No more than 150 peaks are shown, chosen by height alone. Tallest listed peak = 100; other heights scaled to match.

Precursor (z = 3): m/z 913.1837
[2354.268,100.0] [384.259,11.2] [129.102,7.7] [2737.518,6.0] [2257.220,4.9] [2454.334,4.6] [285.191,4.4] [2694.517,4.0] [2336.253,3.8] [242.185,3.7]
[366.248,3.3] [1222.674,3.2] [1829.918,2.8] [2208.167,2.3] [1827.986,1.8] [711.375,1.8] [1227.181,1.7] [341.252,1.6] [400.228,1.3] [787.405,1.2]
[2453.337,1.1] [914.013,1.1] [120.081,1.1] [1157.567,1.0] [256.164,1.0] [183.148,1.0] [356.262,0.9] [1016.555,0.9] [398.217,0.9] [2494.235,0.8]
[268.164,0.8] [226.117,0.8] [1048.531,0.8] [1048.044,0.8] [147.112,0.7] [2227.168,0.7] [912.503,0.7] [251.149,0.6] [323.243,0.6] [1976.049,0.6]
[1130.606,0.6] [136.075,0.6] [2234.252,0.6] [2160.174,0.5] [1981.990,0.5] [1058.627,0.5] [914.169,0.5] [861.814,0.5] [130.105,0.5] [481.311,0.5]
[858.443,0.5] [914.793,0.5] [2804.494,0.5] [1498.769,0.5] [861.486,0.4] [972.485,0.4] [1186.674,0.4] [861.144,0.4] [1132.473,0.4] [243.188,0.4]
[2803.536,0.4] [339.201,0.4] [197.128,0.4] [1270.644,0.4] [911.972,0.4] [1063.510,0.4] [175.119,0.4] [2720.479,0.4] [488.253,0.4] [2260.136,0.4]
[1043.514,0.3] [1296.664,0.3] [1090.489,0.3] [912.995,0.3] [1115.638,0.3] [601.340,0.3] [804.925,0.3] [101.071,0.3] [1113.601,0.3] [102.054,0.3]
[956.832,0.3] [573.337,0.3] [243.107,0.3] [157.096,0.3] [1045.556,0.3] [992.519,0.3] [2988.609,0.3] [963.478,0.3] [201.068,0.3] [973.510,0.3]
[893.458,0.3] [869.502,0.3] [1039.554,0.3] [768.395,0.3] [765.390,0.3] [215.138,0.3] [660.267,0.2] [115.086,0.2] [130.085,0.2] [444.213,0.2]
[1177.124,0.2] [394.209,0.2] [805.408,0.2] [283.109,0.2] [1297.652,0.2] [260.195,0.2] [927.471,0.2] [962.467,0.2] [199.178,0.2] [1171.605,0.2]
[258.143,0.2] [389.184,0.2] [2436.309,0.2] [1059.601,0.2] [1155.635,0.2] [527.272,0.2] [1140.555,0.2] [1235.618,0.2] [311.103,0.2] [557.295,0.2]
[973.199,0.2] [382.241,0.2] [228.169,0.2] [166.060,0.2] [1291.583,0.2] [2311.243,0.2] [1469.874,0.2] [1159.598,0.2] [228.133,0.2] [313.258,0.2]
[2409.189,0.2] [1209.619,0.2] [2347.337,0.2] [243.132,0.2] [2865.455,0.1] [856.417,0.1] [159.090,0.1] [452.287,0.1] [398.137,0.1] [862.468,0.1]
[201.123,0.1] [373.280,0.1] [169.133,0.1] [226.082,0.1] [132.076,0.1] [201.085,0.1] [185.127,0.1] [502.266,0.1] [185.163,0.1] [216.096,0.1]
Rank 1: (+43.01)-LKVPPAINQFTQALDRQTATQLLK
Assignment confidence: tentative, 40%
Other contenders: none in contention
Precursor neutral mass: 2736.529 Da
Peak labels: 147.112 (y1) | 260.195 (y2) | 373.280 (y3) | 1058.627 (y9) | 1976.049 (y17) | 2160.174 (y19) | 2257.220 (y20) | 2354.268 (y21) | 2453.337 (y22) | 1227.181 (y22 2+) | 861.144 (y23 3+) | 157.096 (b1) | 285.191 (b2) | 384.259 (b3) | 481.311 (b4) | 130.085 (y1-NH3) | 242.185 (y2-H2O) | 1155.635 (y10-H2O) | 2336.253 (y21-H2O) | 2436.309 (y22-NH3) | 268.164 (b2-NH3) | 366.248 (b3-H2O) | 129.102 (a1) | 356.262 (a3) | 2737.518 (precursor) | 169.133 (internal-VP-CO) | 185.127 (internal-AI) | 197.128 (internal-VP) | 228.133 (internal-IN) | 228.169 (internal-KV) | 243.107 (internal-NQ) | 101.071 (immonium Q) | 120.081 (immonium F) | 130.105 (a1 iso1) | 243.188 (y2-H2O iso1) | 861.486 (y23 3+ iso1) | 861.814 (y23 3+ iso2)

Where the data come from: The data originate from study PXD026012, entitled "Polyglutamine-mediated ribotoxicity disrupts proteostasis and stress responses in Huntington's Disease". The study covers Homo sapiens and Mus musculus. Digested with trypsin. Charge deconvolution was applied to those fragments whose charge was readable.